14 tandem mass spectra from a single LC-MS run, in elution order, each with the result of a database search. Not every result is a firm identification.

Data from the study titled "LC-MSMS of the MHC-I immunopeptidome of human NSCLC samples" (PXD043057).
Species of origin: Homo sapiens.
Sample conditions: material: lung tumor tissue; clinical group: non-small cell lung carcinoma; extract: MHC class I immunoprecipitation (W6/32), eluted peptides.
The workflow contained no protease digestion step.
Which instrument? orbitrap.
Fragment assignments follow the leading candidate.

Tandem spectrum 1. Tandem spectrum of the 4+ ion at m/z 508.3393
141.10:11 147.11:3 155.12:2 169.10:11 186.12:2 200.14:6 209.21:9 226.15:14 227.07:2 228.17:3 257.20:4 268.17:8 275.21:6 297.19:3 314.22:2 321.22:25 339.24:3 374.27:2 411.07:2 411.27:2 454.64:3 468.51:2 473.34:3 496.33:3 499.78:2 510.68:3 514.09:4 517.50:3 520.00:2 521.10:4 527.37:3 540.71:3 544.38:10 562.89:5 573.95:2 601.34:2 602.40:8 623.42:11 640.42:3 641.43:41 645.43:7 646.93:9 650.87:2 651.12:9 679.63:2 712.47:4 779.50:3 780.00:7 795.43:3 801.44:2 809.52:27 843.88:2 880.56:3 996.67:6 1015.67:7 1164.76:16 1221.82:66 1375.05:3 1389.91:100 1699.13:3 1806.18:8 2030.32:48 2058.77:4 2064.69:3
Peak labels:
- 141.10: internal AP-28
- 147.11: y1
- 169.10: internal AP
- 186.12: internal KG
- 200.14: internal KA
- 226.15: b2
- 228.17: internal KV
- 257.20: y2-18
- 268.17: internal VAP
- 275.21: y2
- 297.19: b6-17^2
- 314.22: internal KGK
- 321.22: y6^2
- 374.27: y3
- 411.27: b4
- 473.34: y4
- 496.33: b15^3
- 520.00: b16^3
- 544.38: y5
- 602.40: y18^3
- 641.43: y6
- 646.93: y13^2
- 712.47: y7
- 779.50: b16^2
- 809.52: y8
- 880.56: y9
- 1015.67: prec^2
- 1221.82: b12
- 1389.91: b14
Best match: PKGKKAKGKKVAPAPAVVKK
Confidence in the match: 99%
Alternative assignments: none
From protein: Large ribosomal subunit protein eL8 (RPL7A, P62424)
Stretches of unproven order: P1-K2, G3-K4, K5-K7, G8-V11

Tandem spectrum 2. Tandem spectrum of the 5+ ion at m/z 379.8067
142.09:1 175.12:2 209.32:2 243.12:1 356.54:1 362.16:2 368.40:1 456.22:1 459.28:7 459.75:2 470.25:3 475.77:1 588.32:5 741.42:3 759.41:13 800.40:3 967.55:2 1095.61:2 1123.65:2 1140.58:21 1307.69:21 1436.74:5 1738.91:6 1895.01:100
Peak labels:
- 175.12: y1
- 456.22: y7-17^2
- 459.28: y3
- 475.77: b7-17^2
- 588.32: y4
- 800.40: y6
- 967.55: b7
- 1095.61: b8
- 1307.69: b10
- 1436.74: b11
- 1738.91: y13
- 1895.01: prec
Best match: RRLEQRQQPDEQRR
Confidence in the match: 90%
Alternative assignments: none
From protein: Heterogeneous nuclear ribonucleoprotein L (HNRNPL, P14866)
Stretches of unproven order: R2-Q7, P9-D10, Q12-R13

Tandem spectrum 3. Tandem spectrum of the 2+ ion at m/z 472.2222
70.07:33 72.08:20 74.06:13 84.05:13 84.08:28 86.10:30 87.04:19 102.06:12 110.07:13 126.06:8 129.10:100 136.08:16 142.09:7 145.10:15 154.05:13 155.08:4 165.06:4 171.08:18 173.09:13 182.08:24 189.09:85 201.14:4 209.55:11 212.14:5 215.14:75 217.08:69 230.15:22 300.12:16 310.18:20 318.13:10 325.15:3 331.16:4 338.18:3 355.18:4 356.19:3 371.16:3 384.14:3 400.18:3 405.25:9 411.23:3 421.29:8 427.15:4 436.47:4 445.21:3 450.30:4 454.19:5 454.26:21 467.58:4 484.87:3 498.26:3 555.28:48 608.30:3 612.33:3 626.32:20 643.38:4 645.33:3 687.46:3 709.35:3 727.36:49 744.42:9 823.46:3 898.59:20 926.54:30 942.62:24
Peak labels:
- 74.06: immonium T
- 84.05: immonium E-18
- 84.08: immonium K-17
- 102.06: immonium E
- 136.08: immonium Y
- 182.08: y1
- 189.09: a2
- 217.08: b2
- 300.12: b3-18
- 310.18: y2
- 318.13: b3
- 355.18: y7-18^2
- 371.16: b4-18
- 411.23: y3
- 498.26: y4
- 555.28: y5
- 608.30: y6-18
- 626.32: y6
- 727.36: y7
Best match: SETAGSTKY
Confidence in the match: 99%
Alternative assignments: none
From protein: Ubiquitin carboxyl-terminal hydrolase 9X (USP9X, Q93008)
Stretches of unproven order: S1-E2

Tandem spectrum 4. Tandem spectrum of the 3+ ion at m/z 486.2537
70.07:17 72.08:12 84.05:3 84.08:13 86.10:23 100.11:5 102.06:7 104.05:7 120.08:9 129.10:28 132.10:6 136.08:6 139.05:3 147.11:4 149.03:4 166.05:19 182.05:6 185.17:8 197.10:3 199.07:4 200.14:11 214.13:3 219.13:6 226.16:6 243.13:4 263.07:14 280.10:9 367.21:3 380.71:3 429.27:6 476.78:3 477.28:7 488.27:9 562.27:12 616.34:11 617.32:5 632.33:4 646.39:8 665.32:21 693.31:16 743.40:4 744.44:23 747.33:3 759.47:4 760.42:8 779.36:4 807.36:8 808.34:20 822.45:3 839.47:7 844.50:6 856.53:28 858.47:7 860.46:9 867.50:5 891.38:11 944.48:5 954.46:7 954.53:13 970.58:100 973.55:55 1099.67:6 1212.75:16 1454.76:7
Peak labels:
- 84.05: immonium E-18
- 84.08: immonium K-17
- 102.06: immonium E
- 120.08: immonium F
- 129.10: y1-18
- 147.11: y1
Best match: KRFDTEEEFKK
Confidence in the match: 60%
Alternative assignments: anything else (40%)
Probably co-isolated: NPLNKGKSL, 2+, precursor 485.79. Ions: y1 132.10, y2 219.13, y6 646.39, y7 759.47, b8 839.47, y8 856.53

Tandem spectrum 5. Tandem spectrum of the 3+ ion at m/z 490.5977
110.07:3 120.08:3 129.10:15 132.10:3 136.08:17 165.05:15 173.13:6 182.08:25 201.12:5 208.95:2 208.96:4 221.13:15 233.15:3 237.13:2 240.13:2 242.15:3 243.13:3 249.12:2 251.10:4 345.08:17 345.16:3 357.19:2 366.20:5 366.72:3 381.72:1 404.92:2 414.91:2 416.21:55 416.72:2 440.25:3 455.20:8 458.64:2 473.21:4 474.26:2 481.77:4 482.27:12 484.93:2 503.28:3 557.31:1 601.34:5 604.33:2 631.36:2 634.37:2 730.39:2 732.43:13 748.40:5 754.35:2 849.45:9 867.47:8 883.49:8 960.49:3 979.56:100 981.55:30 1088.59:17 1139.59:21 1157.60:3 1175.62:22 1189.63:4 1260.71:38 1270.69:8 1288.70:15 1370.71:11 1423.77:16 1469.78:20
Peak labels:
- 136.08: immonium Y
- 182.08: y1
- 357.19: b6-18^2
- 366.20: b6^2
- 416.72: b7^2
- 503.28: internal SRMK
- 960.49: b8
- 1088.59: b9
- 1175.62: b10
- 1260.71: a11
- 1270.69: b11-18
- 1288.70: b11
- 1370.71: y11
- 1469.78: prec
Best match: VSRMKETQKSIY
Confidence in the match: 99%
Alternative assignments: none
From protein: Heat shock protein HSP 90-beta (HSP90AB1, P08238)
Stretches of unproven order: S2-E6

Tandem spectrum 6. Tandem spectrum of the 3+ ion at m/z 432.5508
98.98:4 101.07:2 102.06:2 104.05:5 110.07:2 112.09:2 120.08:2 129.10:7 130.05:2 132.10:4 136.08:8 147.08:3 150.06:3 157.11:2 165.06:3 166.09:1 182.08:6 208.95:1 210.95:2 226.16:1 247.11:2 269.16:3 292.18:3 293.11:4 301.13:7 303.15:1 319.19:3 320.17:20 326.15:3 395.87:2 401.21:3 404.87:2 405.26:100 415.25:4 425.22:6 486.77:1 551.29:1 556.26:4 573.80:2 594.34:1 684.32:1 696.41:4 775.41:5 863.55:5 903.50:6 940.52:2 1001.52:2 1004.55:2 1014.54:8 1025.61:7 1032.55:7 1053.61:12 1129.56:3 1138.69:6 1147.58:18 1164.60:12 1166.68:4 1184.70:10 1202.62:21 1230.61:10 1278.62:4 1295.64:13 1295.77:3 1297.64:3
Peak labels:
- 102.06: immonium E
- 104.05: immonium M
- 112.09: immonium R-17
- 150.06: y1
- 157.11: b2^2
- 573.80: b9^2
- 775.41: b6
- 903.50: b7
- 1004.55: a8
- 1014.54: b8-18
- 1032.55: b8
- 1129.56: b9-17
- 1295.64: prec
Best match: RRLMMSKENM
Confidence in the match: 90%
Alternative assignments: none
Stretches of unproven order: L3-S6

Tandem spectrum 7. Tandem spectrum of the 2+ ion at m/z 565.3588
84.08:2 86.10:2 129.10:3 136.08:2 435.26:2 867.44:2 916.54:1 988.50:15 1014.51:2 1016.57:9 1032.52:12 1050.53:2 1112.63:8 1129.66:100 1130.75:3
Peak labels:
- 84.08: immonium K-17
- 86.10: immonium L/I
- 136.08: immonium Y
Best match: KYSKIKHLL
Confidence in the match: 60%
Alternative assignments: anything else (40%)

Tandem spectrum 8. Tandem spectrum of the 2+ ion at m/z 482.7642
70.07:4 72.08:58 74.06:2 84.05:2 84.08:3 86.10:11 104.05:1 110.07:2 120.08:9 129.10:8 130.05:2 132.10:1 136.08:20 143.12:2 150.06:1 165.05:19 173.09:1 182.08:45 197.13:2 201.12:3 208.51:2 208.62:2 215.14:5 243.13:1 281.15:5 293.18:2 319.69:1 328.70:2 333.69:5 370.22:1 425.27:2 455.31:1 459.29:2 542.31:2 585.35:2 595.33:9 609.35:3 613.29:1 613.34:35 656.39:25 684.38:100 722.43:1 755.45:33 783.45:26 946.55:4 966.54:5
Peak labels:
- 72.08: immonium V
- 74.06: immonium T
- 136.08: immonium Y
- 173.09: internal AT
- 182.08: y1
- 281.15: y2
- 333.69: b8-18^2
- 370.22: b4
- 542.31: b6
- 585.35: a7
- 595.33: b7-18
- 613.34: b7
- 656.39: a8
- 684.38: b8
- 755.45: a9
- 783.45: b9
Best match: GRVGATAAVY
Confidence in the match: 99%
Alternative assignments: none
Stretches of unproven order: G1-G4, A5-T6

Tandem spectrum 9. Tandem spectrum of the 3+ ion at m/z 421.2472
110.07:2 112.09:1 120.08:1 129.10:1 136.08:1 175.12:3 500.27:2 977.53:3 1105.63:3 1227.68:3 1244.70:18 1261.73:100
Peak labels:
- 112.09: immonium R-17
- 136.08: immonium Y
- 175.12: y1
- 500.27: y3-17
- 977.53: y7
- 1261.73: prec
Best match: KRYPSLWRR
Confidence in the match: 90%
Alternative assignments: none
From protein: SWI/SNF-related matrix-associated actin-dependent regulator of chromatin subfamily B member 1 (SMARCB1, Q12824)
Stretches of unproven order: K1-R2, Y3-R8

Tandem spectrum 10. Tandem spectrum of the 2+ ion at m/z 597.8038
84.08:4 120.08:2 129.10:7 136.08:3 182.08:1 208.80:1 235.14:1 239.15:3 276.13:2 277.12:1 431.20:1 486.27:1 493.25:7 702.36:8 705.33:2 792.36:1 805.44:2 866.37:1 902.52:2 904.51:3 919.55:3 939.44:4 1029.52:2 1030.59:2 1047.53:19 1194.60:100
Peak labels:
- 120.08: immonium F
- 239.15: b2-17
- 493.25: y4
- 702.36: b6
- 705.33: y6
- 792.36: y7
- 939.44: y8
- 1029.52: b9
- 1194.60: prec
Best match: VRFSPDGNRF
Confidence in the match: 99%
Alternative assignments: none
From protein: WD repeat-containing protein 1 (WDR1, O75083)
Stretches of unproven order: V1-R2, P5-D6, G7-R9
Probably co-isolated: KYVKVFHQF, 2+, precursor 598.33. Ions: y3 431.20, y6 805.44, y7 904.51, b8 1030.59

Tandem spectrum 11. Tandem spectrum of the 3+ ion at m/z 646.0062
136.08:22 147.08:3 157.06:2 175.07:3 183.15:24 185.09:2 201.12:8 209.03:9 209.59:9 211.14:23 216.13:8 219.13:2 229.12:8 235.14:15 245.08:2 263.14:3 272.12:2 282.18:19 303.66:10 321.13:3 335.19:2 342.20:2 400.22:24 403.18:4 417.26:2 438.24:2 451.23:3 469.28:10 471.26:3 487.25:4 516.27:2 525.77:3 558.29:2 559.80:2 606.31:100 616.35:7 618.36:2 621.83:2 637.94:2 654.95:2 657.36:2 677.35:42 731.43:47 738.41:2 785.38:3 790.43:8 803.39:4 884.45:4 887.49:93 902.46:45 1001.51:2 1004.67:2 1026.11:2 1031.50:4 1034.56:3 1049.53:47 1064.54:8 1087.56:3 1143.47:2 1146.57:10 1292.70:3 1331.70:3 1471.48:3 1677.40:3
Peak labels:
- 147.08: a2
- 157.06: b2-18
- 175.07: b2
- 183.15: internal PL-28
- 185.09: internal PS
- 211.14: internal PL
- 216.13: internal SK
- 272.12: internal PSS
- 282.18: internal PLA
- 303.66: y6^2
- 335.19: y3
- 400.22: internal PSSK
- 487.25: internal PSSKS
- 516.27: b11-18^2
- 606.31: y6
- 677.35: y7
- 785.38: b9-18
- 790.43: y8
- 803.39: b9
- 884.45: b10-18
- 887.49: y9
- 902.46: b10
- 1034.56: y10
- 1049.53: b11
- 1146.57: b12
Best match: SSASTKGPSVFPLAPSSKST
Confidence in the match: 90%
Alternative assignments: none
From protein: Immunoglobulin gamma-1 heavy chain (P0DOX5)
Stretches of unproven order: A3-S9, P15-S17, K18-T20

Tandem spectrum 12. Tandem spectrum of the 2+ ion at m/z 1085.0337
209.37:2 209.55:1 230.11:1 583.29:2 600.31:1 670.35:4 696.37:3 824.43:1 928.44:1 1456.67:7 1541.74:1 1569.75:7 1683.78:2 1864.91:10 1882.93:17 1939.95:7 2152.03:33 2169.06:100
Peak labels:
- 230.11: y2
- 583.29: y6-17
- 600.31: y6
- 670.35: b6
- 696.37: y7-17
- 928.44: b8
- 1456.67: b12
- 1569.75: b13
- 1864.91: b16-18
- 1882.93: b16
- 1939.95: b17
- 2169.06: prec
Best match: IIRGDDEEWNEVLNKAGPN
Confidence in the match: 90%
Alternative assignments: none
From protein: RNA cytidine acetyltransferase (NAT10, Q9H0A0)
Stretches of unproven order: I1-D6, W9-V12, N14-A16, P18-N19

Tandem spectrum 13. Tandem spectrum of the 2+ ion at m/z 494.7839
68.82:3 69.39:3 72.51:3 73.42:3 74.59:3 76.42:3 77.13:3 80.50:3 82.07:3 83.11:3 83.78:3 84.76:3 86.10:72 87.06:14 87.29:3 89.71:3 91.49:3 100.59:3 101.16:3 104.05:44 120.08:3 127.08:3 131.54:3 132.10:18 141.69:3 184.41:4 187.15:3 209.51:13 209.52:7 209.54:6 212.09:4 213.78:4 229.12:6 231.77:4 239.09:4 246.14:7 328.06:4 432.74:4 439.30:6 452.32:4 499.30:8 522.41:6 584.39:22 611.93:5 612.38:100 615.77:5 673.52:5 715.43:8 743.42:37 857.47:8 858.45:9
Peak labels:
- 86.10: immonium L/I
- 87.06: immonium N
- 104.05: immonium M
- 132.10: y1
- 229.12: y2-17
- 246.14: y2
- 499.30: b5
- 584.39: a6
- 612.38: b6
- 715.43: a7
- 743.42: b7
- 857.47: b8
Best match: ARLASLMNL
Confidence in the match: 95%
Alternative assignments: none
From protein: Matrin-3 (MATR3, P43243)
Stretches of unproven order: A1-S5

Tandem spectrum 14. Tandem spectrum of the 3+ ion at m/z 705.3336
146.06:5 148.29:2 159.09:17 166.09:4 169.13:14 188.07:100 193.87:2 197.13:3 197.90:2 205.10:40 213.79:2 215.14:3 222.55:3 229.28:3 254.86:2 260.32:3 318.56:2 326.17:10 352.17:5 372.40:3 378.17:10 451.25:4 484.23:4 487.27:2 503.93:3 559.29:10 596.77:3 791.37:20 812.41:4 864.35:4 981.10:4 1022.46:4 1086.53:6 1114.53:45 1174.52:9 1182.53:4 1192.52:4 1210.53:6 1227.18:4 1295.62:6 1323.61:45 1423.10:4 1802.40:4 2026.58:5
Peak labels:
- 159.09: immonium W
- 205.10: y1
- 326.17: internal PVE
- 352.17: y2
- 559.29: b5
- 596.77: b12-18^2
- 791.37: y7
- 1022.46: b10
- 1182.53: a12
- 1192.52: b12-18
- 1210.53: b12
- 1295.62: a13
- 1323.61: b13
Best match: LSDRSGM(+15.99)TTGSTLPVEGGFW
Confidence in the match: 90%
Alternative assignments: none
From protein: L-xylulose reductase (DCXR, Q7Z4W1)
Stretches of unproven order: L1-S5, G6-G10, S11-T12, P14-G18